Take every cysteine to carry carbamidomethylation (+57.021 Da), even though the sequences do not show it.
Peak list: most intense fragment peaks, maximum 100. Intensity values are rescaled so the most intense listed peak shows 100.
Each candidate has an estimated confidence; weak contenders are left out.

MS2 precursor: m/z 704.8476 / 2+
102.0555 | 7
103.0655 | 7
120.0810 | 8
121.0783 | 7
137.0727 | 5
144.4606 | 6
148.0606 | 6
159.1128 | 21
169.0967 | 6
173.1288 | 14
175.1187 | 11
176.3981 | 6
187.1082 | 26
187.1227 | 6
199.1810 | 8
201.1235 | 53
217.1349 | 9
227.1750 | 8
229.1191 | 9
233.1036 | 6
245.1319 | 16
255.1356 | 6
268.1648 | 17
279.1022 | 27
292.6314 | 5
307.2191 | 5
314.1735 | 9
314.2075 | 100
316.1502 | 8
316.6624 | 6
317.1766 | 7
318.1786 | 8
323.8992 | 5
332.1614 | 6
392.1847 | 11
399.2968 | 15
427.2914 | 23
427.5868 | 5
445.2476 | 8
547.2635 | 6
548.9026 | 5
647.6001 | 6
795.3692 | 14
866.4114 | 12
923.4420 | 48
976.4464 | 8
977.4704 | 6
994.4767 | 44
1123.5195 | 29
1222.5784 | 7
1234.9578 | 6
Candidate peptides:
* VSVEAGATFGWER	99%
Modified residues: none; Precursor error: +1.7 ppm; Explained intensity: 38%; Bond coverage: 8 of 12
Peak identities: [(102.0555, "imm E"), (120.0810, "imm F"), (159.1128, "a2"), (169.0967, "b2-H2O"), (175.1187, "y1"), (187.1082, "b2"), (268.1648, "b3-H2O"), (316.1502, "int SVE"), (547.2635, "y4"), (795.3692, "y6"), (866.4114, "y7"), (923.4420, "y8"), (976.4464, "y9-H2O"), (994.4767, "y9"), (1123.5195, "y10"), (1222.5784, "y11")]

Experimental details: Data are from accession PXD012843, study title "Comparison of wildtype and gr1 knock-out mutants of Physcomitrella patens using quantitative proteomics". Sampled organism(s): Physcomitrium patens. Experimental condition: material: protonema; treatment: low light; mixed genotypes: wild type background (plastid roGFP2 sensor line) and gr1 knockout. The protease here was trypsin. Acquisition details: instrument Q Exactive, fragmentation HCD.